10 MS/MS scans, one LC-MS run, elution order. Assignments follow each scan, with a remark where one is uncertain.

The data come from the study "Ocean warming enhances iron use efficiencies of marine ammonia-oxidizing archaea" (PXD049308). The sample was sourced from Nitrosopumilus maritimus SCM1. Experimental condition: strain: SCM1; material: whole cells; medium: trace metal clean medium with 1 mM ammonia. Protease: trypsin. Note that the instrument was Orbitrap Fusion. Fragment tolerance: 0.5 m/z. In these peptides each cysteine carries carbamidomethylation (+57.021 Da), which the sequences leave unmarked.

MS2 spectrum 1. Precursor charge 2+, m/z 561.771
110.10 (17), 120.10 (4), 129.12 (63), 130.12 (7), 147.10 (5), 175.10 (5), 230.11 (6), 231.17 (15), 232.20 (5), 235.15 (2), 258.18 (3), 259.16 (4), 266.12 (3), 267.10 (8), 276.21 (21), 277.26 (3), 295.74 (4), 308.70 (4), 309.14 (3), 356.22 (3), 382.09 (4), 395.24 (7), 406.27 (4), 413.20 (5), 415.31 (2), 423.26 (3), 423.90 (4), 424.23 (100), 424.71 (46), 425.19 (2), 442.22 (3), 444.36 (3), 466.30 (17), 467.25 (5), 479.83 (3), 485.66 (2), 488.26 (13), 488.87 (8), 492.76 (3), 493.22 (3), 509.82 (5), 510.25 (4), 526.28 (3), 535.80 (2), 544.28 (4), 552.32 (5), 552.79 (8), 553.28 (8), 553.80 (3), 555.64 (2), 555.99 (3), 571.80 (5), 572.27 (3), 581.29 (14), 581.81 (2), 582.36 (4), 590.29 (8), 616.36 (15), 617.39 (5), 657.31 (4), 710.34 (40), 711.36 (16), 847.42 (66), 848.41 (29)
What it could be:
1. FKHEDYAGR: almost certain
Calculated mass: 1121.5254 Da | Bond coverage: 7 of 8 | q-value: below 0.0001 | Measured neutral mass: 1121.527 Da
Peak assignments: 110.10 is imm(H) | 175.10 is y1 | 232.20 is y2 | 258.18 is b2-H2O | 259.16 is b2-NH3 | 276.21 is b2 | 395.24 is b3-H2O | 413.20 is b3 | 424.23 is y7++ | 466.30 is y4 | 467.25 is y4 isotope | 488.26 is y8++ | 581.29 is y5 | 657.31 is b5 | 710.34 is y6 | 711.36 is y6 isotope | 847.42 is y7 | 848.41 is y7 isotope

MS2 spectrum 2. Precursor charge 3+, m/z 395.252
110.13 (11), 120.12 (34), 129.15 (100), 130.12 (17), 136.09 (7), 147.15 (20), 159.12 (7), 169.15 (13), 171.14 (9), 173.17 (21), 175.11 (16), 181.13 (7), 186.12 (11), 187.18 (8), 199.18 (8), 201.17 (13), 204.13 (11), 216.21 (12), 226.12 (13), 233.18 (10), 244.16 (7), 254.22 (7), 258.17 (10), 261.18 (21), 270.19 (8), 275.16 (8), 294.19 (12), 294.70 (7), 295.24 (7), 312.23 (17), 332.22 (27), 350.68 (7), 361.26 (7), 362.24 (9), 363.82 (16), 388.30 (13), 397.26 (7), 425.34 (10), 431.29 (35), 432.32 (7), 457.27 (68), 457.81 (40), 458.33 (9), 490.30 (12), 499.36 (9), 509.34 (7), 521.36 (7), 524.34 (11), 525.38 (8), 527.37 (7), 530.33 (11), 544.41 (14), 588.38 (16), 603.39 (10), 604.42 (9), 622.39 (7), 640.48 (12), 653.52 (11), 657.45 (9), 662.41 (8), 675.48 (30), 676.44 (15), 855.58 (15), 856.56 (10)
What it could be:
1. ISKPTLIVANK: almost certain
Calculated mass: 1182.7336 Da | Bond coverage: 8 of 10 | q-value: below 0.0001 | Measured neutral mass: 1182.734 Da
Peak assignments: 129.15 is y1-H2O | 147.15 is y1 | 173.17 is a2 | 201.17 is b2 | 216.21 is y4++ | 244.16 is y2-NH3 | 261.18 is y2 | 332.22 is y3 | 431.29 is y4 | 432.32 is y4 isotope | 509.34 is b5-H2O | 544.41 is y5 | 622.39 is b6-H2O | 640.48 is b6 | 657.45 is y6 | 855.58 is y8 | 856.56 is y8 isotope

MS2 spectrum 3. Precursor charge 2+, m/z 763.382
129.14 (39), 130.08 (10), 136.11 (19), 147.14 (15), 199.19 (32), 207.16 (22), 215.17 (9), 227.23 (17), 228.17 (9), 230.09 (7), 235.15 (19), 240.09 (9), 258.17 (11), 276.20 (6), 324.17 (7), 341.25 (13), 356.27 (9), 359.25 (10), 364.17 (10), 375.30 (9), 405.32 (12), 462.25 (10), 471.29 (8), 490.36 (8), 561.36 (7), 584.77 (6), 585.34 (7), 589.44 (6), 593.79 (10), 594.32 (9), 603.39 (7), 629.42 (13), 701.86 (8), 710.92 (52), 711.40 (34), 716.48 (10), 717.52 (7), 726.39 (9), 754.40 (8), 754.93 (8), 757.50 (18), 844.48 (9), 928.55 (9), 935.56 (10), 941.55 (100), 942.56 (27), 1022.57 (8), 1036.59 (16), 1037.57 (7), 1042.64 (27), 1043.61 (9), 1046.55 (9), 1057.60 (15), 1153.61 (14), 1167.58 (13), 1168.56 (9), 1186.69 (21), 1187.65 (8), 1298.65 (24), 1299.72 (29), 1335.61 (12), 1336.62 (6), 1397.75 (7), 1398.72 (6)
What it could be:
1. KVMMTSMQAISGGGK: almost certain
Calculated mass: 1524.7462 Da | Bond coverage: 8 of 14 | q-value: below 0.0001 | Measured neutral mass: 1524.749 Da
Peak assignments: 129.14 is y1-H2O | 147.14 is y1 | 228.17 is b2 | 341.25 is b3-H2O | 359.25 is b3 | 405.32 is y5 | 462.25 is a4 | 490.36 is b4 | 561.36 is b10++ | 589.44 is y7 | 754.40 is parent-H2O++ | 935.56 is y10 | 1036.59 is y11 | 1037.57 is y11 isotope | 1167.58 is y12 | 1168.56 is y12 isotope | 1298.65 is y13 | 1397.75 is y14 | 1398.72 is y14 isotope

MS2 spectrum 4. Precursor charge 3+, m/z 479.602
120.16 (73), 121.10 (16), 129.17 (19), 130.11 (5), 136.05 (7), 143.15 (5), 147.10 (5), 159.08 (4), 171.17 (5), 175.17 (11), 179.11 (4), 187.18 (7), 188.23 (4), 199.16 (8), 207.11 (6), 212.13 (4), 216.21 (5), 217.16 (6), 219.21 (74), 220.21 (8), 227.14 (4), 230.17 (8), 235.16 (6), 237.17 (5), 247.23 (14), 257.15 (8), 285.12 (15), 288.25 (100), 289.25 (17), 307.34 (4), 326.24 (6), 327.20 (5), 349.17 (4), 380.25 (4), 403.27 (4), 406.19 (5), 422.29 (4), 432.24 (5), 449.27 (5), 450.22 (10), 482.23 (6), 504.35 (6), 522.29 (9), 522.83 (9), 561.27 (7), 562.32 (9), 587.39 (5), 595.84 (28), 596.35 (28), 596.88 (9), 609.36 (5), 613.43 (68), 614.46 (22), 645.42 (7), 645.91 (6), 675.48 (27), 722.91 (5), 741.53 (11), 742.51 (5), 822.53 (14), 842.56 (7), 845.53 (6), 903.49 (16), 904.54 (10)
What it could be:
1. FVFSNTKPIDIR: almost certain
Calculated mass: 1435.7823 Da | Bond coverage: 9 of 11 | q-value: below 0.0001 | Measured neutral mass: 1435.784 Da
Peak assignments: 120.16 is imm(F) | 175.17 is y1 | 219.21 is a2 | 247.23 is b2 | 288.25 is y2 | 403.27 is y3 | 522.29 is y9++ | 595.84 is y10++ | 613.43 is y5 | 614.46 is y5 isotope | 645.42 is y11++ | 741.53 is y6 | 742.51 is y6 isotope | 842.56 is y7 | 903.49 is b8-H2O | 904.54 is b8-H2O isotope

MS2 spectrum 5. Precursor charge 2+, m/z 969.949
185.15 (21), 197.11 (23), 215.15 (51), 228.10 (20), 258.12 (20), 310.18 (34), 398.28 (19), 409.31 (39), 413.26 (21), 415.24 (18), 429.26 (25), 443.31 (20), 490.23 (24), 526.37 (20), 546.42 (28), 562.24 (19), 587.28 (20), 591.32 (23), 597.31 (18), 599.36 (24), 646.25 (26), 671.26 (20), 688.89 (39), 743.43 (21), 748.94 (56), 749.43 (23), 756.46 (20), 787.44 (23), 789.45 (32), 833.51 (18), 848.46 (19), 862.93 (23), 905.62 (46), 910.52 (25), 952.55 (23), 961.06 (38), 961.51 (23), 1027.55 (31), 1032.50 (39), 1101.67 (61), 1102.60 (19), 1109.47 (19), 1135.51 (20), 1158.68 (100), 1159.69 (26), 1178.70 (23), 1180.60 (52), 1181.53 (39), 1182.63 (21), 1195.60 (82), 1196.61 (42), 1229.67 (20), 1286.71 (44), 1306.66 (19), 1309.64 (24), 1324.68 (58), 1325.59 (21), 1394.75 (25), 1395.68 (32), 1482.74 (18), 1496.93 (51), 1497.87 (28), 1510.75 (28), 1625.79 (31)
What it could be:
1. LTVDWEYNEDQHVYK: almost certain
Calculated mass: 1937.8796 Da | Bond coverage: 10 of 14 | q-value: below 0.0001 | Measured neutral mass: 1937.883 Da
Peak assignments: 197.11 is b2-H2O | 215.15 is b2 | 310.18 is y2 | 409.31 is y3 | 429.26 is b4 | 546.42 is y4 | 587.28 is a5 | 597.31 is b5-H2O | 789.45 is y6 | 862.93 is y13++ | 961.06 is parent-H2O++ | 1032.50 is y8 | 1195.60 is y9 | 1196.61 is y9 isotope | 1306.66 is y10-H2O | 1324.68 is y10 | 1325.59 is y10 isotope | 1510.75 is y11 | 1625.79 is y12

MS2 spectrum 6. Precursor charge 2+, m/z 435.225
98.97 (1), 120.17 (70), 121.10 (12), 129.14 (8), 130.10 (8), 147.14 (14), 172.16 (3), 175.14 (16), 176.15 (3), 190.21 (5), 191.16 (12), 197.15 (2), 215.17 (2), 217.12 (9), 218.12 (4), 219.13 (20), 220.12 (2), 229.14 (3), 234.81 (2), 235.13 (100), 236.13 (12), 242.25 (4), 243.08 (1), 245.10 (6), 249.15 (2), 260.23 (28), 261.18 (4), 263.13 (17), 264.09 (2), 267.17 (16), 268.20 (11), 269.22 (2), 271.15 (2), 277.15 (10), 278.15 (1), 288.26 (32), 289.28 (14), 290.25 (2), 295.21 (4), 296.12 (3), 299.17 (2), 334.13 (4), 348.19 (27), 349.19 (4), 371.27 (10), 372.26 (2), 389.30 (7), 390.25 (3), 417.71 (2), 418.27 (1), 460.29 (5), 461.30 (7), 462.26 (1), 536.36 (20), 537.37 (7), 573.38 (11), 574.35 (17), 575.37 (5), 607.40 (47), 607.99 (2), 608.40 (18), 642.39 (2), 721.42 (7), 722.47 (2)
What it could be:
1. DFAFEIK: almost certain
Calculated mass: 868.4331 Da | Bond coverage: 5 of 6 | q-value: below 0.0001 | Measured neutral mass: 868.435 Da
Peak assignments: 120.17 is imm(F) | 129.14 is y1-H2O | 130.10 is y1-NH3 | 147.14 is y1 | 235.13 is a2 | 242.25 is y2-H2O | 245.10 is b2-H2O | 260.23 is y2 | 263.13 is b2 | 334.13 is b3 | 371.27 is y3-H2O | 389.30 is y3 | 536.36 is y4 | 537.37 is y4 isotope | 607.40 is y5

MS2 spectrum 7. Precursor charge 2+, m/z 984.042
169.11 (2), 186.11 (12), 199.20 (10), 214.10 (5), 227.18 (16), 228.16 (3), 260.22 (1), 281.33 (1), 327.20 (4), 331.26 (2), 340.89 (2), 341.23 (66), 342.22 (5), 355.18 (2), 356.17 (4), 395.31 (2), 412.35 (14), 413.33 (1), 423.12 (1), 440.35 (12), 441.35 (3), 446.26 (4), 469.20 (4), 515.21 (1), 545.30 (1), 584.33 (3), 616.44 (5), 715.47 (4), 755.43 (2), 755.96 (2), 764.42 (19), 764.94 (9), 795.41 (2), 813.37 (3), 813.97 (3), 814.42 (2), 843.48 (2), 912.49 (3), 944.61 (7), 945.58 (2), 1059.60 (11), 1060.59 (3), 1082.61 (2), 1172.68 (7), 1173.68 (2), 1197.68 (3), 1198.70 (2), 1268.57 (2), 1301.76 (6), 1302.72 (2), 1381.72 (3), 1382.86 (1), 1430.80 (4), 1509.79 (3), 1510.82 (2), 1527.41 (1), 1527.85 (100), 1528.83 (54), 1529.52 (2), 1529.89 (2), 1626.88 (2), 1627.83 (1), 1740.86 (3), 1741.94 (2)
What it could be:
1. IINVPEEIDTQVAVDALK: almost certain
Calculated mass: 1966.0623 Da | Bond coverage: 15 of 17 | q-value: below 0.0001 | Measured neutral mass: 1966.069 Da
Peak assignments: 199.20 is a2 | 227.18 is b2 | 260.22 is y2 | 331.26 is y3 | 341.23 is b3 | 412.35 is a4 | 440.35 is b4 | 441.35 is b4 isotope | 446.26 is y4 | 545.30 is y5 | 616.44 is y6 | 715.47 is y7 | 755.43 is y14-H2O++ | 764.42 is y14++ | 795.41 is b7 | 813.97 is y15++ | 843.48 is y8 | 944.61 is y9 | 945.58 is y9 isotope | 1059.60 is y10 | 1060.59 is y10 isotope | 1172.68 is y11 | 1173.68 is y11 isotope | 1301.76 is y12 | 1302.72 is y12 isotope | 1430.80 is y13 | 1509.79 is y14-H2O | 1527.85 is y14 | 1528.83 is y14 isotope | 1740.86 is y16 | 1741.94 is y16 isotope

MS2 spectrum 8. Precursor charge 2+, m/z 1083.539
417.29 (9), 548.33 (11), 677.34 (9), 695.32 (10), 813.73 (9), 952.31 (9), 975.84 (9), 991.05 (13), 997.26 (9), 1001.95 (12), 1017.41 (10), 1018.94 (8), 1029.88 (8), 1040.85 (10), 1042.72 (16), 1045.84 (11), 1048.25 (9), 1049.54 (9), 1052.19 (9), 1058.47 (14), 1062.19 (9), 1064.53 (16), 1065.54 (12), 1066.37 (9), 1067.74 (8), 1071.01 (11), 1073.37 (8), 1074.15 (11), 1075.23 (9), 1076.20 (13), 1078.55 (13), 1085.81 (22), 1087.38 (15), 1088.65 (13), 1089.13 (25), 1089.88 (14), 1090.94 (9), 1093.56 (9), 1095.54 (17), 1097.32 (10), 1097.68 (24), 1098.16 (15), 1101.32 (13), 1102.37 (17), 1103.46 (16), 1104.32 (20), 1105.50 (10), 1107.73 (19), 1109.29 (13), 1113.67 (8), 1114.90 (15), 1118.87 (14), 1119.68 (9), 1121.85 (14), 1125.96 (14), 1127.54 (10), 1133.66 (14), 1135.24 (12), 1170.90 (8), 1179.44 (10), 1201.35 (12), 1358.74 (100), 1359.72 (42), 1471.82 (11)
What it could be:
1. ETGFMEIPVDSFPILEDVK: highly likely
Calculated mass: 2165.0602 Da | Bond coverage: 2 of 18 | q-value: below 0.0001 | Measured neutral mass: 2165.063 Da
Peak assignments: 417.29 is b4-H2O | 548.33 is b5-H2O | 677.34 is b6-H2O | 695.32 is b6 | 1358.74 is y12 | 1359.72 is y12 isotope | 1471.82 is y13

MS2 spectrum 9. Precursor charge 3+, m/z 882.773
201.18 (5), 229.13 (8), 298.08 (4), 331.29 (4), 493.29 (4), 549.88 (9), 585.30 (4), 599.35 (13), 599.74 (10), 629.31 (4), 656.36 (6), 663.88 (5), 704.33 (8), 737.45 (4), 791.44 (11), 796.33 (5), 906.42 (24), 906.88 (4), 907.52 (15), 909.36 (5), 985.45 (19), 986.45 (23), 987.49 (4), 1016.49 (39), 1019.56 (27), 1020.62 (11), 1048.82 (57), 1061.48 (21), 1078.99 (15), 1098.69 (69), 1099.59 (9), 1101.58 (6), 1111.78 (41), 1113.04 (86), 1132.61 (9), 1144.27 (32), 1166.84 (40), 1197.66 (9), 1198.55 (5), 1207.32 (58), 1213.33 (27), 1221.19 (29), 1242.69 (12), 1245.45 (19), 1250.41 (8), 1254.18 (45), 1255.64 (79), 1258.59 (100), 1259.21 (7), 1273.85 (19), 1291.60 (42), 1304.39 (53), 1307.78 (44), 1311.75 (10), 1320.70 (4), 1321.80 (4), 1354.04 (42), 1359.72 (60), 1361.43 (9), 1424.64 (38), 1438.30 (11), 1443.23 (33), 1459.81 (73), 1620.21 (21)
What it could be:
1. SPTVEDIQDIVESTLIDSGNSDIAK: highly likely
Calculated mass: 2645.2920 Da | Bond coverage: 11 of 24 | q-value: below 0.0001 | Measured neutral mass: 2645.297 Da
Peak assignments: 201.18 is y2-NH3 | 331.29 is y3 | 493.29 is b9++ | 549.88 is b10++ | 599.35 is b11++ | 629.31 is b6 | 663.88 is b12++ | 704.33 is y7 | 791.44 is y8 | 906.42 is y9 | 985.45 is b9 | 1019.56 is y10 | 1020.62 is y10 isotope | 1048.82 is b20-H2O++ | 1098.69 is b10 | 1099.59 is b10 isotope | 1132.61 is y11 | 1197.66 is b11 | 1198.55 is b11 isotope | 1320.70 is y13 | 1321.80 is y13 isotope

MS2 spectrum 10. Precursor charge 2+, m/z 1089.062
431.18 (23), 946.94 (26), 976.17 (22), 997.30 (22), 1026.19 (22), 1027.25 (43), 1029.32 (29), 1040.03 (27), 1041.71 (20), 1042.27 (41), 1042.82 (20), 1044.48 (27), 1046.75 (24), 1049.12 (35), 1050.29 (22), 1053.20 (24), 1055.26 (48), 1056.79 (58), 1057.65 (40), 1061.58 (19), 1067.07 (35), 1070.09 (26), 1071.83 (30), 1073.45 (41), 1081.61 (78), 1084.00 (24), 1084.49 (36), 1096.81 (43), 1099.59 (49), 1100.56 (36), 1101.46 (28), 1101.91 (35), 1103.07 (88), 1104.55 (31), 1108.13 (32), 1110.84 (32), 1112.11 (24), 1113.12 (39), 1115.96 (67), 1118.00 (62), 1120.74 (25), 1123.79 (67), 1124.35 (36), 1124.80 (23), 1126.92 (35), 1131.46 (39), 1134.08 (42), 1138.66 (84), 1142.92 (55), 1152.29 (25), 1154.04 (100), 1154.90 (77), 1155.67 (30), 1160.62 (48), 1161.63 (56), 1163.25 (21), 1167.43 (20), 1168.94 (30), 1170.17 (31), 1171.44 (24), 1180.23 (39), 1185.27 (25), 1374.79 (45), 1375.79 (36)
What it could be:
1. VCPFDAITIVNLASELATDK: about even
Measured neutral mass: 2176.109 Da
Peak assignments: 1044.48 is y10-NH3 | 1061.58 is y10 | 1160.62 is y11 | 1374.79 is y13 | 1375.79 is y13 isotope